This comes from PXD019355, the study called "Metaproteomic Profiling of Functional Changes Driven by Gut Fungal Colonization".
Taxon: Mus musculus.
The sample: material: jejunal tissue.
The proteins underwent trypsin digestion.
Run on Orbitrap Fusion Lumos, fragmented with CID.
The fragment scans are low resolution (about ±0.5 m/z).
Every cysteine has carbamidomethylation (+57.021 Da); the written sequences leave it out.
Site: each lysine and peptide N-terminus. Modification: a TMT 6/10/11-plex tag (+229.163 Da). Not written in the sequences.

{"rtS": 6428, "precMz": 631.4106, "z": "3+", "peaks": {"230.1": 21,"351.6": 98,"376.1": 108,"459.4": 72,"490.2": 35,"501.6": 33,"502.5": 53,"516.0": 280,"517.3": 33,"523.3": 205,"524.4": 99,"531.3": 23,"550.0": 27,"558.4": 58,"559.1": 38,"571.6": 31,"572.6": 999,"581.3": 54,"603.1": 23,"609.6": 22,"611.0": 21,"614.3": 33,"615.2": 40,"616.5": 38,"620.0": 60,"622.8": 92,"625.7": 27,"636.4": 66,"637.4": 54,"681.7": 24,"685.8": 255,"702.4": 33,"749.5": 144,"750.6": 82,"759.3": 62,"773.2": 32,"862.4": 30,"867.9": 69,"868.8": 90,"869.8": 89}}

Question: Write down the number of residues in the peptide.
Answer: A total of 10 residues.

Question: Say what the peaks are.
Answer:
351.6 → b2 2+
376.1 → y1
459.4 → b4 2+
516.0 → b5 2+
523.3 → y2
572.6 → b6 2+
636.4 → y3
685.8 → b8 2+
702.4 → b2
749.5 → y4
750.6 → y4 isotope
862.4 → y5

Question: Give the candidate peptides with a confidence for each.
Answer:
#1 KDTNLLILFK (prob. 0.99)

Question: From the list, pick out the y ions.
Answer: y1, y2, y3, y4 and y5.

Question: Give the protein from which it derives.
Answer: Lupus La protein homolog (Ssb, P32067), residues 176 to 185.

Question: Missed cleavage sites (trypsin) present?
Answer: 1; cleavage was missed after K1.

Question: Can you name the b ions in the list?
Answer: b2, b4, b5, b6 and b8.